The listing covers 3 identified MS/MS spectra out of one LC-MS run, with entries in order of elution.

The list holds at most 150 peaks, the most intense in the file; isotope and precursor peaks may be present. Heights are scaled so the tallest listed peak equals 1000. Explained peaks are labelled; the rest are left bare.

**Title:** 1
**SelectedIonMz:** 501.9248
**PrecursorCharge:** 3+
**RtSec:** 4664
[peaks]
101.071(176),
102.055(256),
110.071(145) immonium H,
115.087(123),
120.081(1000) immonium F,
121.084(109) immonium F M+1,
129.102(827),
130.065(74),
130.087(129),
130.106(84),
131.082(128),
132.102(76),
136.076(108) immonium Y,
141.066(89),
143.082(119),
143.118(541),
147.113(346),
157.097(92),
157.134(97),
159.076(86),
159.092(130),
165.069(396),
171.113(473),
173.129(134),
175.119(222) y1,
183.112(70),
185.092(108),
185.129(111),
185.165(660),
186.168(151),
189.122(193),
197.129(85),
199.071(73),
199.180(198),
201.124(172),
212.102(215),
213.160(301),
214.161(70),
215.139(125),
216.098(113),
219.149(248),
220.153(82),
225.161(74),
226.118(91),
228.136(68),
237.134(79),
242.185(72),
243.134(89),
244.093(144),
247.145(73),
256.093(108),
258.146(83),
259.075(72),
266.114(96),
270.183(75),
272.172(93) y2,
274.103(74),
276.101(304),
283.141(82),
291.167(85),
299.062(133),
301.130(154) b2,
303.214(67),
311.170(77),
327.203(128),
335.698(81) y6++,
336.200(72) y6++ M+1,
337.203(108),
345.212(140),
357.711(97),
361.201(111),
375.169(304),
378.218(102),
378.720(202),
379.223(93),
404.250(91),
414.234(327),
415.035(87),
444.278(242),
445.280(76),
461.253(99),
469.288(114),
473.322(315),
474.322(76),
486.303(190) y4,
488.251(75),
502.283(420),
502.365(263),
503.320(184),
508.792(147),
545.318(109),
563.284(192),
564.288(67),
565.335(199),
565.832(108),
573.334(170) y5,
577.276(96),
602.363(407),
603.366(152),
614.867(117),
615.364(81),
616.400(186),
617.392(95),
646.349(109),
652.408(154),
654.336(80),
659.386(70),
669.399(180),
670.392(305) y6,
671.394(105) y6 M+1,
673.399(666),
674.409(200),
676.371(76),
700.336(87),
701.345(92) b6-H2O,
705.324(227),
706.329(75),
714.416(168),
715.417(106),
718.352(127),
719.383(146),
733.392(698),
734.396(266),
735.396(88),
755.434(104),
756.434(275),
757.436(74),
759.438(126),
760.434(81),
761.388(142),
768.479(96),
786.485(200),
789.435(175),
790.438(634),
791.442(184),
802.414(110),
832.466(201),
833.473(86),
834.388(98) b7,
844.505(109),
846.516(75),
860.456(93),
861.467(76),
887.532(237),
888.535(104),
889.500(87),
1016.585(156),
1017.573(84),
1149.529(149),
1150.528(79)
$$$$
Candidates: {"YHSIFADPSTLPR": "probable, 90%"}
Modified residues: none
Molecular formula: C69H102N18O20
Residues whose order the peaks leave open: Y1-H2, S3-D7, T10-L11
Probably co-isolated: M[Oxidation]QVIETLAEGLKR, charge 3, m/z 501.94; its peaks: b2 = 276.10, y2 = 303.21, b3 = 375.17, y4 = 473.32, b4 = 488.25, y5 = 602.36, y6 = 673.40, y7 = 786.49, y8 = 887.53

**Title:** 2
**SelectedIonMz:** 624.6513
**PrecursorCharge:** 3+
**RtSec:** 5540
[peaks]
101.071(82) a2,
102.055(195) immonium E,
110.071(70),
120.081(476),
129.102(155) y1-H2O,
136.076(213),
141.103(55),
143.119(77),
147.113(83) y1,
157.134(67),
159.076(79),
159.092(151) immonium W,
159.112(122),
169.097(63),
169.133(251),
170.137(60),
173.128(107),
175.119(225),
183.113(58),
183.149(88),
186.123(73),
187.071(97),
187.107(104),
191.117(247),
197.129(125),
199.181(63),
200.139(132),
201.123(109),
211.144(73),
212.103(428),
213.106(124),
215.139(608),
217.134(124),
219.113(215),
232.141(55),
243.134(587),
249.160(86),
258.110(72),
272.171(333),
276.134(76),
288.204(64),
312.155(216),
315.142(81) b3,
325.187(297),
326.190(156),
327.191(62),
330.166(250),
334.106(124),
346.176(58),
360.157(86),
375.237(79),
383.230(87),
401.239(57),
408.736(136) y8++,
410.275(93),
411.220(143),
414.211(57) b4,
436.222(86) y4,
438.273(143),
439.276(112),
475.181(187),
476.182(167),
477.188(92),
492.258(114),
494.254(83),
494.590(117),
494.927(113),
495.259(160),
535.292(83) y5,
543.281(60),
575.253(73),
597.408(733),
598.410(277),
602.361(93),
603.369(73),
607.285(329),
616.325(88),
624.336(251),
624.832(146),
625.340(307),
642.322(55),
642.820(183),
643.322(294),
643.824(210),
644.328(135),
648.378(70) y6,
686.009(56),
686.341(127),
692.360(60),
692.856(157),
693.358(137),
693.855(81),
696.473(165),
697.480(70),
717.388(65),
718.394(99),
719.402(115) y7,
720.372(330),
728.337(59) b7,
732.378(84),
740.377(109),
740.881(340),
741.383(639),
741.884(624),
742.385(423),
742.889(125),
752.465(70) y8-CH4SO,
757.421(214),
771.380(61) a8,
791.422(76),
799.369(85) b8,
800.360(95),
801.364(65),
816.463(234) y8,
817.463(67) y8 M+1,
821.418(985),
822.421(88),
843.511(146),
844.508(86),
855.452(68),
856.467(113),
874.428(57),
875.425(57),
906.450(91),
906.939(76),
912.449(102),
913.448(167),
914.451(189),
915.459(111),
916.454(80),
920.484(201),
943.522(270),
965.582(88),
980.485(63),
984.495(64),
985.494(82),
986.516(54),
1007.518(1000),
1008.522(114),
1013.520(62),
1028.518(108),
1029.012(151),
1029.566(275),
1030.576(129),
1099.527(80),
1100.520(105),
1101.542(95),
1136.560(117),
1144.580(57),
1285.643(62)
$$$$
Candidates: {"AGWVENAAQEPALVAAM[Oxidation]K": "probable, 90%"}
Modified residues: oxidation on M17
Molecular formula: C82H130N22O26S
Residues whose order the peaks leave open: A1-W3, E5-A7, Q9-E10, A15-M17
Probably co-isolated: LESVTLDM[Oxidation]LGR, charge 2, m/z 625.32; its peaks: y1 = 175.12, y2 = 232.14, b2 = 243.13, b3 = 330.17, y4 = 492.26, y5 = 607.29, y6 = 720.37, y7 = 821.42, y8 = 920.48, y9 = 1007.52, y10 = 1136.56

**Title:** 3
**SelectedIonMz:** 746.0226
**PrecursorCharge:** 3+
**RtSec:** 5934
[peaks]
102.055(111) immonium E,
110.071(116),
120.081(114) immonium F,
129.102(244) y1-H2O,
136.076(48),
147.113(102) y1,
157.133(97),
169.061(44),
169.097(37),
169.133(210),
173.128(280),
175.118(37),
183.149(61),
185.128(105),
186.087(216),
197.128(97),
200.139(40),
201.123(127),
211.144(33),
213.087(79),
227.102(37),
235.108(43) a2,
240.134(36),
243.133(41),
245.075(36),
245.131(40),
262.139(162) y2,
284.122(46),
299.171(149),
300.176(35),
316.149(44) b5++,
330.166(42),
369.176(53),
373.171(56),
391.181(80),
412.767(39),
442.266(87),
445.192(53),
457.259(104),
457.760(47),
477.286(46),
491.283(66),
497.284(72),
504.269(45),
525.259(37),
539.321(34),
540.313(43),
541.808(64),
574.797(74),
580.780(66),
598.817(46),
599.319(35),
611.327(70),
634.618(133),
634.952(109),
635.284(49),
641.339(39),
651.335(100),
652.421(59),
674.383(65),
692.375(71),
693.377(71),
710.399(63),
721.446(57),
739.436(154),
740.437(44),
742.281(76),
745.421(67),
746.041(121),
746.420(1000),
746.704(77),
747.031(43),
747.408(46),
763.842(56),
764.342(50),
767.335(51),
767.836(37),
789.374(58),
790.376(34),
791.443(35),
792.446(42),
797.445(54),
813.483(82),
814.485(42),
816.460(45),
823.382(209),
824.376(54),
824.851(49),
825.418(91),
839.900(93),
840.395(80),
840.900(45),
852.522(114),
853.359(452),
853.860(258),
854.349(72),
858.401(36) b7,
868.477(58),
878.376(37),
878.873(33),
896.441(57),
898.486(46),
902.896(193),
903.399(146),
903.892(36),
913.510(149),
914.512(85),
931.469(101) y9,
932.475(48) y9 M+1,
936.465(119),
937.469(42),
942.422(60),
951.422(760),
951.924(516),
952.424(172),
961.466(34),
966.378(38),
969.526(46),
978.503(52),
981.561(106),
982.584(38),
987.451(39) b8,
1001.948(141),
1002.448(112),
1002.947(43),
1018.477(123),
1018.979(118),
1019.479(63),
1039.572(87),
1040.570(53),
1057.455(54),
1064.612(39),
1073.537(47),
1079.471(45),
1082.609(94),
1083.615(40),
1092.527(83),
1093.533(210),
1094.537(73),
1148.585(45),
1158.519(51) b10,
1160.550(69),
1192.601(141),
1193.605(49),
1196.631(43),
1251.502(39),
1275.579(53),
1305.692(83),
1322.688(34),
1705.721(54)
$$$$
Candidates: {"DFDRPLNENGFGDAEIIADK": "probable, 90%"}
Modified residues: none
Molecular formula: C97H146N26O35
Residues whose order the peaks leave open: D1-P5, L6-N7, N9-G10, G12-A18
Probably co-isolated: IAKEPISLETPVGDEEDSHLGDFIEDK, charge 4, m/z 746.62; its peaks: b2 = 185.13, y3 = 391.18, b4 = 442.27, y4 = 504.27, b5 = 539.32, y5 = 651.34, b7 = 739.44, y7 = 823.38, b8 = 852.52, y8 = 936.47, b9 = 981.56, b10 = 1082.61, y10 = 1160.55, y11 = 1275.58, y15 = 1705.72

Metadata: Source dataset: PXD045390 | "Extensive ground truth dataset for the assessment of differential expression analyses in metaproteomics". The digestion used trypsin. The measurements used Orbitrap Exploris 480 as the mass spectrometer and HCD for fragmentation.